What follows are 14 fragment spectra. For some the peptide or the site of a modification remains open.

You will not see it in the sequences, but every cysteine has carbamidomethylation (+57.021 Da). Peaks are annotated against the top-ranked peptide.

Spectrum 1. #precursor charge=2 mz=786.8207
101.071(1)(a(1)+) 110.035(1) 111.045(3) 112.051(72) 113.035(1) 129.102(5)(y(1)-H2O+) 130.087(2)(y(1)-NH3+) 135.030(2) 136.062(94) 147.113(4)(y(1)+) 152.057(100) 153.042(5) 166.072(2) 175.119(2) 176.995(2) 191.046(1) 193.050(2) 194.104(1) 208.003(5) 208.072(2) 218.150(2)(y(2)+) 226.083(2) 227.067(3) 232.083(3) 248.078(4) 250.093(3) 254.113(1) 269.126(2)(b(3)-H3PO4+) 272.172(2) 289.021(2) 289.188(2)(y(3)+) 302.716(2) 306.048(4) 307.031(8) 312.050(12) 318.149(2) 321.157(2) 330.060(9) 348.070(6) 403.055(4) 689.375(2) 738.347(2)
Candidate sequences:
* QAS(ph)PSSCGTADAAAAK	70%
* QASPSS(ph)CGTADAAAAK	5%
* QASPS(ph)SCGTADAAAAK	5%
The doubt is over which residue is modified.
Observed mass: 1571.627 Da

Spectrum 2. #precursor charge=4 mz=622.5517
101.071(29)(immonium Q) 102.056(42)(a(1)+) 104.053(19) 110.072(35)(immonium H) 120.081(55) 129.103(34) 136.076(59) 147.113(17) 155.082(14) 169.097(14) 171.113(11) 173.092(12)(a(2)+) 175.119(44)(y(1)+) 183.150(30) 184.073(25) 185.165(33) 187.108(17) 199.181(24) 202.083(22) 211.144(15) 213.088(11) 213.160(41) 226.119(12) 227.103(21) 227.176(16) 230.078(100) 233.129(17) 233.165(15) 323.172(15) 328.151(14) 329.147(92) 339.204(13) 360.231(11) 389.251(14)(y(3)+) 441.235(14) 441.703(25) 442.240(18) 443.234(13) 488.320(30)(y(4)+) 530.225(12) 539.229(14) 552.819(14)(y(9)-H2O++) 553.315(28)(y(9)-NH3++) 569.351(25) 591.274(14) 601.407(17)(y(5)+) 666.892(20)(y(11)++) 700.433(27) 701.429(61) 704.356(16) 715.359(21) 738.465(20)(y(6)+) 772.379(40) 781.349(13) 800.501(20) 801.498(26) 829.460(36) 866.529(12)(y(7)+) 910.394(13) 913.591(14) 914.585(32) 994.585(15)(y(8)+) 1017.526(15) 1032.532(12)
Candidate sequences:
* EATREET(ph)EEPLQQQHIVTLR	60%
* EAT(ph)REETEEPLQQQHIVTLR	25%
The doubt is over which residue is modified.
Observed mass: 2486.178 Da

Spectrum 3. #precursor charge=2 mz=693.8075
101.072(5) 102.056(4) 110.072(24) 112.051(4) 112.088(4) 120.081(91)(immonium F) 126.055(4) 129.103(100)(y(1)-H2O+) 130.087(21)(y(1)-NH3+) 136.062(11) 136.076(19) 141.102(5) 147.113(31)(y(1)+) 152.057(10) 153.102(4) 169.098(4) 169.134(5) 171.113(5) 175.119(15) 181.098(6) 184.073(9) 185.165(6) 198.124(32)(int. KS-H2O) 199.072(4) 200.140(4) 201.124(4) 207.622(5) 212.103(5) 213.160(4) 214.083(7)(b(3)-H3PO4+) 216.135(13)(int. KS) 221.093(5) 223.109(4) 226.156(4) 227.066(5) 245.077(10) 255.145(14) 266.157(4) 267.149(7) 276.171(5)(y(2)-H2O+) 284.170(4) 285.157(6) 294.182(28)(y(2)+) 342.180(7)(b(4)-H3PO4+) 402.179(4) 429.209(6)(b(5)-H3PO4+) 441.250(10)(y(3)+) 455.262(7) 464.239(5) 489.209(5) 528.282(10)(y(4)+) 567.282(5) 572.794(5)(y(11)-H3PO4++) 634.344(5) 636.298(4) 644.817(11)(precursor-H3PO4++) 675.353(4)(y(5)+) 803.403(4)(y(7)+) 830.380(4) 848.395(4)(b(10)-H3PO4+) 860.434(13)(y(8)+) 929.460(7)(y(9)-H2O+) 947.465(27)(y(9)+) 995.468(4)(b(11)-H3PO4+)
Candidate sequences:
* SGS(ph)KSGGAFSFFK	95%
Molecular formula: C60H88N15O21P
Theoretical neutral mass: 1385.6017 Da
Bond coverage: 8 of 12
Observed mass: 1385.600 Da

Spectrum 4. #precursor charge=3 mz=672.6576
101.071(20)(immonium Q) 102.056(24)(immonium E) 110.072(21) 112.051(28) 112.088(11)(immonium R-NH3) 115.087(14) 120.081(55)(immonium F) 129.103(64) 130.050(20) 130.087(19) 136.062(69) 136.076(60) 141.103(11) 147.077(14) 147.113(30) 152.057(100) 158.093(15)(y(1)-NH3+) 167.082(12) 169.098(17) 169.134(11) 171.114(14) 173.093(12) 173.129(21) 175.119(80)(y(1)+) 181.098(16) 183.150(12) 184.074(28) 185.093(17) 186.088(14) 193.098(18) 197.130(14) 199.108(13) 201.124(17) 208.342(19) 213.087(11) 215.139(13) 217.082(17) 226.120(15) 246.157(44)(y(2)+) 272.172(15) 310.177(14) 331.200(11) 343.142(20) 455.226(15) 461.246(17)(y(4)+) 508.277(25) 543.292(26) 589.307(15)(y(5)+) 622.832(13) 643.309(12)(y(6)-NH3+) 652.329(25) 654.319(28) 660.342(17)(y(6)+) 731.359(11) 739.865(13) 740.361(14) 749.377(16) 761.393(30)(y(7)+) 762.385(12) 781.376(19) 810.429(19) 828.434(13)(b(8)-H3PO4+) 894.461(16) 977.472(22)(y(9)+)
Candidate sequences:
* S(ph)SFGRLPTISETAQNTAR	45%
* SS(ph)FGRLPTISETAQNTAR	30%
* SSFGRLPT(ph)ISETAQNTAR	15%
The doubt is over which residue is modified.
Observed mass: 2014.951 Da

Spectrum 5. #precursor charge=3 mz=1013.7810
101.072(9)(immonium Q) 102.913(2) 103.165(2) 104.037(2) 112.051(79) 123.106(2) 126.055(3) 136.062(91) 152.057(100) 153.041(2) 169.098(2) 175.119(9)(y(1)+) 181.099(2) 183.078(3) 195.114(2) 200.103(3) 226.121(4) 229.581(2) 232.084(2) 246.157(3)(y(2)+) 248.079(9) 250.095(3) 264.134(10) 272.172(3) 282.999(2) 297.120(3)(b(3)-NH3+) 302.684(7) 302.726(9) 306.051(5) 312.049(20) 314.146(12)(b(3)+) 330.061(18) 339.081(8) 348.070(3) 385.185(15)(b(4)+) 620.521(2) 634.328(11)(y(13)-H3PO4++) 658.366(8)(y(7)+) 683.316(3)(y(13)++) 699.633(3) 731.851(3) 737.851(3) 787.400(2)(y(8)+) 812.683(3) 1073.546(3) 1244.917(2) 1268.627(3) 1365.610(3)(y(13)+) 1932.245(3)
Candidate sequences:
* NAQAIQQAAGNSS(ph)QPQPADS(ph)KEAAQAAAR	50%
* NAQAIQQAAGNS(ph)SQPQPADS(ph)KEAAQAAAR	40%
The doubt is over which residue is modified.
Observed mass: 3038.321 Da

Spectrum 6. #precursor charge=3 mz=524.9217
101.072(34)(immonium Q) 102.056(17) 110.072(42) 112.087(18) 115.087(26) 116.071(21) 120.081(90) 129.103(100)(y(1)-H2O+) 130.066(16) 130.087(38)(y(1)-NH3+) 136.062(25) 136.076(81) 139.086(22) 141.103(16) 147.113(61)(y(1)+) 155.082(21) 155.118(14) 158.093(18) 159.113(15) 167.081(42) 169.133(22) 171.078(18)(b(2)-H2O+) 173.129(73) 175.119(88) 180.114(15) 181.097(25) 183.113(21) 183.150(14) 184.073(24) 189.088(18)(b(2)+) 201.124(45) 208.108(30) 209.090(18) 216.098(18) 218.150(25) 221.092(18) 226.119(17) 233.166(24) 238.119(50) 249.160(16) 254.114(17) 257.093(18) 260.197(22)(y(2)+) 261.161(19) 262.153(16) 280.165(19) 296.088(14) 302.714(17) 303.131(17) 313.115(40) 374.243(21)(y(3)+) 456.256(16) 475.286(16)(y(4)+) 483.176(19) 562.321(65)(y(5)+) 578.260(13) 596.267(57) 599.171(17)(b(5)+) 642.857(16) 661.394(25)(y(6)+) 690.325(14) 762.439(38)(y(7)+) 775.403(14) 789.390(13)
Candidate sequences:
* STS(ph)QDLVTVSTNLK	75%
* ST(ph)SQDLVTVSTNLK	15%
* S(ph)TSQDLVTVSTNLK	10%
The doubt is over which residue is modified.
Observed mass: 1571.743 Da

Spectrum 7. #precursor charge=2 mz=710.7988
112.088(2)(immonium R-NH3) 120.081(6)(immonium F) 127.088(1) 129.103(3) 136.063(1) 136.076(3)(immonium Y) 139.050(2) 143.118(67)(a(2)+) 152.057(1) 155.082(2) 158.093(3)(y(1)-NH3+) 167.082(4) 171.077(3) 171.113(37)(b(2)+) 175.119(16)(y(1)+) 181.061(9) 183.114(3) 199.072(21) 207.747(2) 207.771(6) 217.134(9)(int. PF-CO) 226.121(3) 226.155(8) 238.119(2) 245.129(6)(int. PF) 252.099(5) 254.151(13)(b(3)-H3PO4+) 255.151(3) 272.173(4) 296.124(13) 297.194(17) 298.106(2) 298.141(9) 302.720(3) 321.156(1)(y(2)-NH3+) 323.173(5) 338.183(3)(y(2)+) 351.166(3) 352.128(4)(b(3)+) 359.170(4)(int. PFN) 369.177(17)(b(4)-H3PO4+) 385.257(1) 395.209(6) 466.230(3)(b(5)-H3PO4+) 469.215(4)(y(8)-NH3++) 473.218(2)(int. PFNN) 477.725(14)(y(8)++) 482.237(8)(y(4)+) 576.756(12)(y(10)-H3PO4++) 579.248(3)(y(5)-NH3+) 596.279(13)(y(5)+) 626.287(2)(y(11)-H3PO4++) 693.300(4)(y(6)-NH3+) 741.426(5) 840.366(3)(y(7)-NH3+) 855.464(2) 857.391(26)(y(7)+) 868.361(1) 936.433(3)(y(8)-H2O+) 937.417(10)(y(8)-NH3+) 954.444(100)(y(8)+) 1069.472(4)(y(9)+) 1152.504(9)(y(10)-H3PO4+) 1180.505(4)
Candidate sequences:
* AVT(ph)DPFNNSGYR	99%
Molecular formula: C58H86N17O23P
Theoretical neutral mass: 1419.5820 Da
Bond coverage: 8 of 11
Observed mass: 1419.583 Da

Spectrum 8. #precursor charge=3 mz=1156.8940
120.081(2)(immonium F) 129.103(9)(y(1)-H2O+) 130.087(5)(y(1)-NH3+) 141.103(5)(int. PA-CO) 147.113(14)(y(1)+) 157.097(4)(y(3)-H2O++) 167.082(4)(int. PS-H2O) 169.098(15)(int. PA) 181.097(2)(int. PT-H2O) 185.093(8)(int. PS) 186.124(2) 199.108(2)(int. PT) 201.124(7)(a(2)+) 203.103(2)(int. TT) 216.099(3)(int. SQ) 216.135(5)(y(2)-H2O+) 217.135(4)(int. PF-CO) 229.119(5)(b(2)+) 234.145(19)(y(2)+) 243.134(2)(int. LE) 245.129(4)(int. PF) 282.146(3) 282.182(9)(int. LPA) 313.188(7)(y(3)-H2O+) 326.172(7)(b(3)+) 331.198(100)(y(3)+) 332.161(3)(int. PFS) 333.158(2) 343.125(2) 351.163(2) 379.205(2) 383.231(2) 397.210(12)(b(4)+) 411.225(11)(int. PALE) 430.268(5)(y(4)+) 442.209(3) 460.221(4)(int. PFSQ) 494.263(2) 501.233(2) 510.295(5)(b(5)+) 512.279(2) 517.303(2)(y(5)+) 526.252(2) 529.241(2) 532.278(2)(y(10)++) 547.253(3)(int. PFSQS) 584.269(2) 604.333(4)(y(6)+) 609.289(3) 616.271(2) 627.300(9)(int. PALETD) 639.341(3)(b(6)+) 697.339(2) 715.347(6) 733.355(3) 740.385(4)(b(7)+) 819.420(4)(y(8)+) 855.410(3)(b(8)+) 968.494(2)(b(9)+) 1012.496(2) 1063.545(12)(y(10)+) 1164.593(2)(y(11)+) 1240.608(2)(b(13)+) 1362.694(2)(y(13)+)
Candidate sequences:
* DLPALETDLGSGAIDSSALIS(ph)PTTPFSQSSVPSK	85%
* DLPALETDLGSGAIDSS(ph)ALISPTTPFSQSSVPSK	5%
* DLPALETDLGSGAIDS(ph)SALISPTTPFSQSSVPSK	5%
The doubt is over which residue is modified.
Molecular formula: C147H239N36O58P
Theoretical neutral mass: 3467.6597 Da
Bond coverage: 19 of 33
Observed mass: 3467.660 Da

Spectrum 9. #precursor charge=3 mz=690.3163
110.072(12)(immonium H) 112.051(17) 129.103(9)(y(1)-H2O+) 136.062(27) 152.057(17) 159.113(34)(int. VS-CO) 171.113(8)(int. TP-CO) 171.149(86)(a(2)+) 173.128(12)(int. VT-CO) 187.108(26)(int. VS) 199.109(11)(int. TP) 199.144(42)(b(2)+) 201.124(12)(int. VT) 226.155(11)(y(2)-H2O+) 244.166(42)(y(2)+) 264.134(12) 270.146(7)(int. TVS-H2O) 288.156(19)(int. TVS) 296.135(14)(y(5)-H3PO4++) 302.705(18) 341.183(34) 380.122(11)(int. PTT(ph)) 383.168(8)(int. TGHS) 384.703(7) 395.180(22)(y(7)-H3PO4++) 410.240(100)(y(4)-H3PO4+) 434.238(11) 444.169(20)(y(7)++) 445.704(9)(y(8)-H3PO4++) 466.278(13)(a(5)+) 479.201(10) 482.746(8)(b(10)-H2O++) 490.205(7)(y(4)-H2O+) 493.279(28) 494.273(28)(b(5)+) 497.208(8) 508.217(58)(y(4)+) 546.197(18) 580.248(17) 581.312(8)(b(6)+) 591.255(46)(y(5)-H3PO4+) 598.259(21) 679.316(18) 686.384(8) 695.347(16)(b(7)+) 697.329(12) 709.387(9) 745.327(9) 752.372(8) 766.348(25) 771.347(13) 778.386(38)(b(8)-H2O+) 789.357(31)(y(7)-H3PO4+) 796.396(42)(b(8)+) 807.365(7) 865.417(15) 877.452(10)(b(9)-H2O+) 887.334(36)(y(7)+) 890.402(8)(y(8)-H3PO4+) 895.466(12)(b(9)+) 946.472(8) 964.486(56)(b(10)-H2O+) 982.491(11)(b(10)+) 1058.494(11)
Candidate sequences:
* VVTGHSNTVSVTPTT(ph)PS(ph)PK	95%
Molecular formula: C82H139N23O35P2
Theoretical neutral mass: 2067.9279 Da
Bond coverage: 10 of 18
Observed mass: 2067.927 Da

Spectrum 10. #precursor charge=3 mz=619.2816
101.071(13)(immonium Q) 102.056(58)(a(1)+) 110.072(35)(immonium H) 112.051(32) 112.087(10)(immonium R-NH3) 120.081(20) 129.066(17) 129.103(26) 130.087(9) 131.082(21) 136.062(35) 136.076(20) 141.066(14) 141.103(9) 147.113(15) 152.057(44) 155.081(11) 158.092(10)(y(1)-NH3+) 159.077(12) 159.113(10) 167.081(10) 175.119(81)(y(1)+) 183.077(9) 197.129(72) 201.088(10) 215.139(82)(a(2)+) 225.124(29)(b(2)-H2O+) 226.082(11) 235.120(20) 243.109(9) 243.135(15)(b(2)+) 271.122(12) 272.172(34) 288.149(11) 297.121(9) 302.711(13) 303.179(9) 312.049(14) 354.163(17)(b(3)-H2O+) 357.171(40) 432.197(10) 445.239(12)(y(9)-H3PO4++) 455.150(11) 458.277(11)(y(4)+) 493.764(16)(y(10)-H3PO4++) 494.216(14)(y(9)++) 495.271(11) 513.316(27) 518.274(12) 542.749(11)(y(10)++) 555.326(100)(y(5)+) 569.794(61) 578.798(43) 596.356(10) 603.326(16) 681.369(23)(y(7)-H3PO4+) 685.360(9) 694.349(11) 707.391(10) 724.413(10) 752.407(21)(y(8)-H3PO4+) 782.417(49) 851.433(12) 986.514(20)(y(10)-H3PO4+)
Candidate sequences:
* ELEANQSPHAGS(ph)PPSVR	99%
Molecular formula: C74H119N24O30P
Theoretical neutral mass: 1854.8262 Da
Bond coverage: 6 of 16
Observed mass: 1854.823 Da

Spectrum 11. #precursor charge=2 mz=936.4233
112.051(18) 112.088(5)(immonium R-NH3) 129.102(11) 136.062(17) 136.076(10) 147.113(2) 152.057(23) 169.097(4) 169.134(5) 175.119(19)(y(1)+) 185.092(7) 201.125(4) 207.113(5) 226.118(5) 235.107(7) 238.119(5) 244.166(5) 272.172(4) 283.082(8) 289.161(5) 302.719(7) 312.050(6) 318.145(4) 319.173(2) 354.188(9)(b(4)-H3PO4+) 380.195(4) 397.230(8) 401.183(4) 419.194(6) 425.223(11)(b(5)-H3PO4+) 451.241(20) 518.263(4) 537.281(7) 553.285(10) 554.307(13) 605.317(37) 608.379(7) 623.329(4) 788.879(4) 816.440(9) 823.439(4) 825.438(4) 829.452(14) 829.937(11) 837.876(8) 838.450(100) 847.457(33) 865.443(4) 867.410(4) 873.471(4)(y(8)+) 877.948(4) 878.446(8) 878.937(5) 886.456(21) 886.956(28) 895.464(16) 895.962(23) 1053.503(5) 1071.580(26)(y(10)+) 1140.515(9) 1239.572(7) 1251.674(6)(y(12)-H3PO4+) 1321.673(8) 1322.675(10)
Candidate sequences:
* AGS(ph)RAPT(ph)PTPTQTLTGR	80%
* AGS(ph)RAPTPT(ph)PTQTLTGR	10%
The doubt is over which residue is modified.
Observed mass: 1870.832 Da

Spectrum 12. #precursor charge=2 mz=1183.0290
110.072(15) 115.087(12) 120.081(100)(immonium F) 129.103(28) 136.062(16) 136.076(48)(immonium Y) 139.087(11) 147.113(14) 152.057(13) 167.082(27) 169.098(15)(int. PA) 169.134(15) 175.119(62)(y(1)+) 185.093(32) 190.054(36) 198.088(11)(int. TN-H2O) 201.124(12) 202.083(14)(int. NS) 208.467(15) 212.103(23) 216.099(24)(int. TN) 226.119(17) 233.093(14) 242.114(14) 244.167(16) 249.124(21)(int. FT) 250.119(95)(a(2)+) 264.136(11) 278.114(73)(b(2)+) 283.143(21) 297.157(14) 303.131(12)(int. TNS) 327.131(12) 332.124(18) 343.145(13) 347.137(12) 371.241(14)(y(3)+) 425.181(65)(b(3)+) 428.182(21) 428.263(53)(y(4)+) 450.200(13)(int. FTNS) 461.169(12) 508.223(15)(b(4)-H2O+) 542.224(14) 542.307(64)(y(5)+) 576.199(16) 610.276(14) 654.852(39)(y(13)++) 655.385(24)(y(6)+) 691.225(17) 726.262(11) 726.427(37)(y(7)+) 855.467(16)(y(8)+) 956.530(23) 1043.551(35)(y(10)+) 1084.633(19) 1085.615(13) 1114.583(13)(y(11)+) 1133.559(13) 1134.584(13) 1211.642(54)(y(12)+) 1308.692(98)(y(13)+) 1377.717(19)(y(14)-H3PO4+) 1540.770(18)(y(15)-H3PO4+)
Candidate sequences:
* NYFTNSYS(ph)PPASTEAINGPVR	95%
Molecular formula: C101H150N27O37P
Theoretical neutral mass: 2364.0424 Da
Bond coverage: 13 of 20
Observed mass: 2364.043 Da

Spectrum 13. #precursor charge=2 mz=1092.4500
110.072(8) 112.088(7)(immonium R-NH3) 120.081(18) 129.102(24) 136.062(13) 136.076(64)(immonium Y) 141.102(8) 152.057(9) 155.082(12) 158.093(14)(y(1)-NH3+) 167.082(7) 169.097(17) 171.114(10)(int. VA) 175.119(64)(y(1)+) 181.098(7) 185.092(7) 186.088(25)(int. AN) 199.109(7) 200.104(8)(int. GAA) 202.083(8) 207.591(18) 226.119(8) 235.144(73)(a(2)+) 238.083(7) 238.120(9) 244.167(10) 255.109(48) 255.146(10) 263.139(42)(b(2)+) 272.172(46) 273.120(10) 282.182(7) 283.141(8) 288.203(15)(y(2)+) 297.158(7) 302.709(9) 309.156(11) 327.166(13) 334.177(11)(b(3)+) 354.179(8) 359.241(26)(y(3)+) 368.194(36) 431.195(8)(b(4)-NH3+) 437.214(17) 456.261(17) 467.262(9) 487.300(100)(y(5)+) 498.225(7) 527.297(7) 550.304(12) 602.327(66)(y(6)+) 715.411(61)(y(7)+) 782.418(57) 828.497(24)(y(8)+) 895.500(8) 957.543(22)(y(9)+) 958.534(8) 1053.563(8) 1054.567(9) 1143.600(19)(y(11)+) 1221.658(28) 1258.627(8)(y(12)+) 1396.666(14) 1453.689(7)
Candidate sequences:
* YVANS(ph)GSS(ph)DGEEIIDGAALR	50%
* YVANS(ph)GS(ph)SDGEEIIDGAALR	25%
* YVANSGS(ph)S(ph)DGEEIIDGAALR	20%
The doubt is over which residue is modified.
Observed mass: 2182.885 Da

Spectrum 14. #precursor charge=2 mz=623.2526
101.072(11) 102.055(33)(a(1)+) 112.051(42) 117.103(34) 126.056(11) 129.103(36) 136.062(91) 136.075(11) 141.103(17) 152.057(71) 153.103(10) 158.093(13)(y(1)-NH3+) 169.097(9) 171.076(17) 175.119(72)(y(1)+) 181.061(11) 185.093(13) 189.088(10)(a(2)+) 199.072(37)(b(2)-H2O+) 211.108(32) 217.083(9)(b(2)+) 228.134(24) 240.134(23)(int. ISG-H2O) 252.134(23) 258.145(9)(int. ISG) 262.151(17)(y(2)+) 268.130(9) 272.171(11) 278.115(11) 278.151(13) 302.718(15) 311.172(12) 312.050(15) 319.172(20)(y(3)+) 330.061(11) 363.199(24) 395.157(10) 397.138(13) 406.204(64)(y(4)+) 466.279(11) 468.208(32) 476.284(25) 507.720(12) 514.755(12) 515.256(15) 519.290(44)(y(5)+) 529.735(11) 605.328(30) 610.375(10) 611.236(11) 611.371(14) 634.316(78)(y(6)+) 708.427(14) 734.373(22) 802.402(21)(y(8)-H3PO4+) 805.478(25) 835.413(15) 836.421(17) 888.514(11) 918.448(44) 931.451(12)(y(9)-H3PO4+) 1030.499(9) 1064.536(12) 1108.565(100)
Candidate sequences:
* ESES(ph)VDISGSR	99%
Molecular formula: C45H77N14O25P
Theoretical neutral mass: 1244.4922 Da
Bond coverage: 7 of 10
Observed mass: 1244.491 Da

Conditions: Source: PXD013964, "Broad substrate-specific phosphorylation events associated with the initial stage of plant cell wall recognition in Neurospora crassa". Sampled organism(s): Neurospora crassa. The digest was prepared with trypsin. The data come from Q Exactive.